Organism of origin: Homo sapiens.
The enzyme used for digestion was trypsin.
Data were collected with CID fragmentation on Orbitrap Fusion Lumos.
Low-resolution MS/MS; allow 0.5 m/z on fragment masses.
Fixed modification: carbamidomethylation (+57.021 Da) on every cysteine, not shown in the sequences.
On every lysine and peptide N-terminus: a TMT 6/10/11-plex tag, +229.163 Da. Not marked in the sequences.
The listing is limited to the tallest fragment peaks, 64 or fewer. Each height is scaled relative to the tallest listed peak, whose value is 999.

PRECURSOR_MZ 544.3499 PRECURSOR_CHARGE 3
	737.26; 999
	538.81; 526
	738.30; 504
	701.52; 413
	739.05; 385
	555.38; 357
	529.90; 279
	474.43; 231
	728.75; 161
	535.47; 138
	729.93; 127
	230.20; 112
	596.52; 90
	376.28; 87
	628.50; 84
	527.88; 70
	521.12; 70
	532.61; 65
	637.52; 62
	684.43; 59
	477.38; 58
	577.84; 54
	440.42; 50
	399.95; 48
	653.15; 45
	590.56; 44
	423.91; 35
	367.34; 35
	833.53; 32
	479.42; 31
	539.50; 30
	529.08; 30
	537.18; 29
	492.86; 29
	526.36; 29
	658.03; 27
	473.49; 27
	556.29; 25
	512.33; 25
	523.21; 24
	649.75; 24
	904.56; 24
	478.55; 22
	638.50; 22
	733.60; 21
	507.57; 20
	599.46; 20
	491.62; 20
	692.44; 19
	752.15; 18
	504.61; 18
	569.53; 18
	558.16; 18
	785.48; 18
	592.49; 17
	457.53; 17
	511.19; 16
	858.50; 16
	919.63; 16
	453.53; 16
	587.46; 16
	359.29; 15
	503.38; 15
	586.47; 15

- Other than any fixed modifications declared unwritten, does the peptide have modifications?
  No, nothing to report.

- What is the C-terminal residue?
  Lysine, i.e. K.

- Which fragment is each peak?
  376.28 (y(1)+) | 440.42 (b(2)+) | 474.43 (y(4)++) | 529.90 (y(5)-H2O++) | 555.38 (b(3)+) | 556.29 (b(3)+ iso1) | 596.52 (y(6)++) | 628.50 (b(7)++) | 653.15 (y(7)++) | 684.43 (b(4)+) | 733.60 (y(2)+)

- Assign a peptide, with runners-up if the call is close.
  PLDETLKK
Estimated confidence: 99%

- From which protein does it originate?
  Annexin A1 (ANXA1, P04083), residues 91 to 98.

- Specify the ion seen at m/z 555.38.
  The m/z 555.38 peak is b(3)+, meaning the first 3 residues (PLD), charge 1+.

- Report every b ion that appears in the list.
  b2, b3, b4 and b7.

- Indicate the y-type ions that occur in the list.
  y1, y2, y4, y6 and y7.